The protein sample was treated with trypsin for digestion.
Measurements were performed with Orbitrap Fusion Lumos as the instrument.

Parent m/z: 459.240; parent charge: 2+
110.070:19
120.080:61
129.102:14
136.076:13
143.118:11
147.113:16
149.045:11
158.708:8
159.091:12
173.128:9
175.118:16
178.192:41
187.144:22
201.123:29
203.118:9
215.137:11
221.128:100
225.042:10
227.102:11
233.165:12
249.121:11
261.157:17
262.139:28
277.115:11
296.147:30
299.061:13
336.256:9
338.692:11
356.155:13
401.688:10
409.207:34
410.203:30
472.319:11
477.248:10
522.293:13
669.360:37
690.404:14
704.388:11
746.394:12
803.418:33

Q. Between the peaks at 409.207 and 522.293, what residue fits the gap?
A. The gap is 113.086, which matches leucine or isoleucine (L/I), residue mass 113.084.

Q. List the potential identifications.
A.
  TFFLFDK [almost certain]

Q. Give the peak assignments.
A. {"147.113": "y1", "262.139": "y2", "409.207": "y3", "522.293": "y4", "669.360": "y5", "249.121": "b2", "129.102": "y1-H2O", "221.128": "a2", "120.080": "immonium F"}

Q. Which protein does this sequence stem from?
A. Pleckstrin homology domain-containing family G member 3 (PLEKHG3, A1L390), residues 319 to 325.

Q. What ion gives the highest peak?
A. m/z 221.128 is a2: the first 2 residues (TF), charge 1+, minus CO.

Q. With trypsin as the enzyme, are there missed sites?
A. Zero missed sites.